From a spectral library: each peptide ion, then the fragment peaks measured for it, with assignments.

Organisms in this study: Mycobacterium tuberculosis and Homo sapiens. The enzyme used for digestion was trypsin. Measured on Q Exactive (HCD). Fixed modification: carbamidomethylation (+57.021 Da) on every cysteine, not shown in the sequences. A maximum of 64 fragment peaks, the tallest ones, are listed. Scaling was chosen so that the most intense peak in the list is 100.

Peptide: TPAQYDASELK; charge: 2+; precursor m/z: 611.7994
[101.071:29] [immonium Q]
[102.055:8] [immonium E]
[103.054:12]
[110.071:83]
[115.086:6]
[120.081:41]
[127.086:5]
[129.102:100] [y1-H2O+]
[130.086:43] [y1-NH3+]
[136.075:61] [immonium Y]
[141.102:40] [int(PA-CO)]
[143.117:6]
[147.112:72] [y1+]
[153.102:14]
[155.081:16]
[158.092:14]
[159.076:5] [int(AS)]
[159.111:5]
[166.061:5]
[169.097:37] [int(PA)]
[171.112:71] [a2+]
[175.118:50]
[183.076:8]
[186.123:13]
[187.071:5] [int(DA)]
[197.127:5]
[199.070:8] [int(SE-H2O)]
[199.107:53] [b2+]
[200.102:22] [int(AQ)]
[201.123:6]
[208.107:5]
[215.138:6]
[217.082:5] [int(SE)]
[223.154:16]
[226.118:6]
[247.107:6]
[251.149:16]
[252.133:19] [b3-H2O+]
[260.196:45] [y2+]
[270.144:28] [b3+]
[279.097:6] [int(YD)]
[287.170:12]
[292.128:5] [int(QY)]
[297.155:34] [int(PAQ)]
[368.228:7]
[371.229:6] [y3-H2O+]
[385.134:6]
[389.241:6] [y3+]
[390.127:7]
[398.203:15] [b4+]
[461.166:12]
[476.270:22] [y4+]
[506.809:7]
[530.192:5]
[547.307:33] [y5+]
[548.196:8]
[561.277:28]
[662.334:31] [y6+]
[825.394:60] [y7+]
[935.437:17] [y8-H2O+]
[936.430:25] [y8-NH3+]
[953.452:26] [y8+]
[993.493:7]
[1024.486:56] [y9+]
Conf.: near certain